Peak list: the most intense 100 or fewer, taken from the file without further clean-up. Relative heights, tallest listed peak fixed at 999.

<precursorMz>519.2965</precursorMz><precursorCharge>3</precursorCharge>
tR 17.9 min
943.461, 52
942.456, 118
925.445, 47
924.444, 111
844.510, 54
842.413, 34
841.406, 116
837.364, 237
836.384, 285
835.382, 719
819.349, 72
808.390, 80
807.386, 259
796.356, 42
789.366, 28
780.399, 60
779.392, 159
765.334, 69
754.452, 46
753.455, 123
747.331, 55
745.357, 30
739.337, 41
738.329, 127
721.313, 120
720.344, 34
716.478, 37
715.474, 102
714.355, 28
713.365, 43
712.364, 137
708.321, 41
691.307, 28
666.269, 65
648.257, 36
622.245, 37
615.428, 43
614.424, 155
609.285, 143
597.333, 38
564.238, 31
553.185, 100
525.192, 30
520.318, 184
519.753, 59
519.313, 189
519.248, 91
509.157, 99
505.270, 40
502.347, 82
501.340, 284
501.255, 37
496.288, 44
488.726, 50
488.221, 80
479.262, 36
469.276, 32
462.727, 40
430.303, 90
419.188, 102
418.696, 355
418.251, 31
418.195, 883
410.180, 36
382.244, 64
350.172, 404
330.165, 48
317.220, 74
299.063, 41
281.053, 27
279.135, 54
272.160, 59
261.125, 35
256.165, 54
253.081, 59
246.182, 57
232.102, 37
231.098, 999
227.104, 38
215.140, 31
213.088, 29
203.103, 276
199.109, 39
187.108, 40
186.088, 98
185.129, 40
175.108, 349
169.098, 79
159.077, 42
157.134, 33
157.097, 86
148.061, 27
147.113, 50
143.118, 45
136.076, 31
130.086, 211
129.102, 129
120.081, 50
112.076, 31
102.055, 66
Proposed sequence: KGPVNTDETIALAVK
Reliability: 99%
Modified residues: none
Bonds covered: 11 of 14
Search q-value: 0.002
Measured neutral mass: 1554.868 Da
Termini: one end was not made by the enzyme
Identified fragments: 147.113: y1 | 246.182: y2 | 317.220: y3 | 430.303: y4 | 501.340: y5 | 614.424: y6 | 715.474: y7 | 844.510: y8 | 382.244: b4 | 496.288: b5 | 597.333: b6 | 712.364: b7 | 841.406: b8 | 942.456: b9 | 129.102: y1-H2O | 130.086: y1-NH3 | 169.098: b2-NH3 | 479.262: b5-NH3 | 924.444: b9-H2O | 462.727: b9-H2O++ | 102.055: immonium E | 502.347: y5 isotope | 615.428: y6 isotope | 713.365: b7 isotope | 716.478: y7 isotope | 842.413: b8 isotope | 925.445: b9-H2O isotope | 943.461: b9 isotope

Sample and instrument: Sample details: organism: Desulfofundulus kuznetsovii; strain: TPOSR; material: cells; genotype: wild type; treatment: electron donor: lactate (control); dose: 20 mM; time: mid-exponential phase; setting: 55 °C. Proteins were cut into peptides with trypsin. Run on Orbitrap Exploris 480, fragmented with HCD.